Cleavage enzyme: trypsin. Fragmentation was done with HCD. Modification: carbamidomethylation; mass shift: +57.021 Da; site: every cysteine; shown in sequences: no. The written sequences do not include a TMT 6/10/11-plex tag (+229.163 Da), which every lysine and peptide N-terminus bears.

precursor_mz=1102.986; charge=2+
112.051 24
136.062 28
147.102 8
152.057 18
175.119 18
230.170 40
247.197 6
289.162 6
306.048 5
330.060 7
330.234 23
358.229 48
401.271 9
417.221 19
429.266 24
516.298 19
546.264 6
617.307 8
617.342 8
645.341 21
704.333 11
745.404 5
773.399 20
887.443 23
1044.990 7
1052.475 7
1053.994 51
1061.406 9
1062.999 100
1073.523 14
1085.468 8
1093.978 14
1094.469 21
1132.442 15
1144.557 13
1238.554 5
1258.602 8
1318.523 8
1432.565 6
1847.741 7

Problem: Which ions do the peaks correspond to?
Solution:
175.119  y1
289.162  y2
417.221  y3
546.264  y4
617.307  y5
704.333  y6
1061.406  y8
1132.442  y9
1318.523  y10
1432.565  y11
1847.741  y15
358.229  b1
429.266  b2
516.298  b3
645.341  b4
773.399  b5
887.443  b6
1073.523  b7
1144.557  b8
1258.602  b9
330.234  a1
401.271  a2
617.342  a4
745.404  a5
1053.994  parent-98^2+
1093.978  parent-18^2+
1094.469  parent-17^2+
230.170  tag ion

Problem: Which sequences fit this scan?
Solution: QASEQNWANY(+79.97)SAEQNR (0.99)

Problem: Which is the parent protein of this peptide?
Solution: Gap junction alpha-1 protein (GJA1, P17302), residues 304 to 319.

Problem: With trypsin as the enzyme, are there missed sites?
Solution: None present.

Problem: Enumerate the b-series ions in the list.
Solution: b1, b2, b3, b4, b5, b6, b7, b8 and b9.